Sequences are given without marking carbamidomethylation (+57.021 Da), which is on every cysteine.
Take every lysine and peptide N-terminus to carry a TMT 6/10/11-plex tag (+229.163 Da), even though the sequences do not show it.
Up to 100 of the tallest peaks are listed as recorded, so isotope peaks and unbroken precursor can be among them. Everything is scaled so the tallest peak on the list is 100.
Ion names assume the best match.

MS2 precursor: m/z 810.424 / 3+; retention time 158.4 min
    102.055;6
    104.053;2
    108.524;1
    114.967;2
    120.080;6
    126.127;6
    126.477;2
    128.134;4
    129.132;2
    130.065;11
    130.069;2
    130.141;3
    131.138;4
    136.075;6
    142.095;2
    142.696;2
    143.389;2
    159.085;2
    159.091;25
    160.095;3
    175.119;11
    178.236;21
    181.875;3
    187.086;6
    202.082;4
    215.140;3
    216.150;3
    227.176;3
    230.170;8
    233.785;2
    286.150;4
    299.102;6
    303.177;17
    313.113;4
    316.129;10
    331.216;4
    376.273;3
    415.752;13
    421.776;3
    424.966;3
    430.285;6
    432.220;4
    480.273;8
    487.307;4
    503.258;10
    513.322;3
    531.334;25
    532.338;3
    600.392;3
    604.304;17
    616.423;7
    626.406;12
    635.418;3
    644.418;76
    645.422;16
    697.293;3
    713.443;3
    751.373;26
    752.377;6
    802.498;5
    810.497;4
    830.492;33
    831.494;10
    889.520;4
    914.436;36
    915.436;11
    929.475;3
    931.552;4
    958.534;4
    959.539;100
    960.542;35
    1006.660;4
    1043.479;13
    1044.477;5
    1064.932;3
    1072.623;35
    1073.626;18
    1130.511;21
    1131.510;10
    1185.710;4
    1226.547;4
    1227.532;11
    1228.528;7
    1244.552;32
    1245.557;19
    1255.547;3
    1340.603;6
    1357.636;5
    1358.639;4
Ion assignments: 102.06 is Imm-E | 120.08 is Imm-F | 126.13 is tag reporter | 128.13 is tag reporter | 129.13 is tag reporter | 130.14 is tag reporter | 131.14 is tag reporter | 136.08 is Imm-Y | 159.09 is Imm-W | 160.10 is Imm-W isotope | 175.12 is y1 | 202.08 is int. NS | 215.14 is int. TI | 227.18 is int. LI | 230.17 is tag ion | 286.15 is y2-NH3 | 303.18 is y2 | 316.13 is int. WE | 331.22 is b1 | 430.29 is b2 | 432.22 is y3 | 503.26 is y4 | 513.32 is b3-H2O | 531.33 is b3 | 532.34 is b3 isotope | 604.30 is y5 | 616.42 is a4 | 626.41 is b4-H2O | 644.42 is b4 | 645.42 is b4 isotope | 751.37 is y6 | 752.38 is y6 isotope | 802.50 is a5 | 830.49 is b5 | 831.49 is b5 isotope | 914.44 is y7 | 915.44 is y7 isotope | 959.54 is b6 | 960.54 is b6 isotope | 1043.48 is y8 | 1044.48 is y8 isotope | 1072.62 is b7 | 1073.63 is b7 isotope | 1130.51 is y9 | 1131.51 is y9 isotope | 1185.71 is b8 | 1226.55 is y10-H2O | 1227.53 is y10-NH3 | 1228.53 is y10-NH3 isotope | 1244.55 is y10 | 1245.56 is y10 isotope | 1340.60 is y11-NH3 | 1357.64 is y11 | 1358.64 is y11 isotope
Leading candidate: TVTIWELINSEYFTAEQR [0.99]
Formula: C108[13C]4H170N25[15N]O34
Theoretical neutral mass: 2428.2477 Da
Protein: Plectin (PYGM, A0ABI7VTX6)
Protein positions: 3307-3324
Organism: Felis catus
Order not fixed by the main ion series: none

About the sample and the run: The biological source of the sample is Felis catus. Conditions of this sample: material: kidney medulla. Peptides were produced with trypsin as the protease. Spectra from Orbitrap Fusion Lumos.